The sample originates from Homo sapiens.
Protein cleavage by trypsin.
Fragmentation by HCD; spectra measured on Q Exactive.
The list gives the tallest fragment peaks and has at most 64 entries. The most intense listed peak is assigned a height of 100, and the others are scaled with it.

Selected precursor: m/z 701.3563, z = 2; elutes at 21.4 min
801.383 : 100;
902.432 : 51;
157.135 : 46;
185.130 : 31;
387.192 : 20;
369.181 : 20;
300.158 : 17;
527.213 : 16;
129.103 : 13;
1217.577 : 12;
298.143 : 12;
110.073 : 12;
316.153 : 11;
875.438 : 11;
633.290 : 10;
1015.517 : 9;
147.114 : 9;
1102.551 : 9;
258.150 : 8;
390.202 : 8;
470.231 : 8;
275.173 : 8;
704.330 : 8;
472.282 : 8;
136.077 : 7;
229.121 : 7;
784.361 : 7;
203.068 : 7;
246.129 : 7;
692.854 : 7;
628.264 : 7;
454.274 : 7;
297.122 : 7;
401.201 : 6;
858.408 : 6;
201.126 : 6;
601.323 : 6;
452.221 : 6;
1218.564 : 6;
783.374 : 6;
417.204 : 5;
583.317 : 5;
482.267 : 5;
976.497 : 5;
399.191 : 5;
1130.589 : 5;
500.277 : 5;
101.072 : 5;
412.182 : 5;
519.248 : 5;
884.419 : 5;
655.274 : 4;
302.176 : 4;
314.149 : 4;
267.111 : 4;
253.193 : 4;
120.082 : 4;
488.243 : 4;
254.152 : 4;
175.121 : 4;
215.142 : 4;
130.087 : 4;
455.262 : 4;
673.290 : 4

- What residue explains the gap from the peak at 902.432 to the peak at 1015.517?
  Difference 113.085, in line with leucine or isoleucine (L/I) (residue mass 113.084).

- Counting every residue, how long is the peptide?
  Its length is 13 residues.

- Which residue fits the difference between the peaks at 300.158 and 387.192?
  The step is 87.034; serine (S) has residue mass 87.032 and matches it.

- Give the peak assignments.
  147.11 = y1 +K, 275.17 = y2 +Q, 390.20 = y3 +D, 519.25 = y4 +E, 633.29 = y5 +N, 704.33 = y6 +A, 801.38 = y7 +P, 902.43 = y8 +T, 1015.52 = y9 +L, 1102.55 = y10 +S, 1217.58 = y11 +D, 185.13 = b2 +AL, 300.16 = b3 +D, 387.19 = b4 +S, 500.28 = b5 +L, 601.32 = b6 +T, 129.10 = y1-H2O, 130.09 = y1-NH3, 258.15 = y2-NH3, 783.37 = y7-H2O, 784.36 = y7-NH3, 884.42 = y8-H2O, 369.18 = b4-H2O, 482.27 = b5-H2O, 583.32 = b6-H2O, 157.14 = a2, 472.28 = a5, 201.13 = internal SL, 203.07 = internal DS, 215.14 = internal LT, 229.12 = internal LD, 298.14 = internal LDS-H2O, 302.18 = internal SLT, 316.15 = internal LDS, 417.20 = internal DSLT, 527.21 = internal PANED, 655.27 = internal PANEDQ, 101.07 = Q immonium

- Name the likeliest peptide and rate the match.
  {"ALDSLTPANEDQK": "99%"}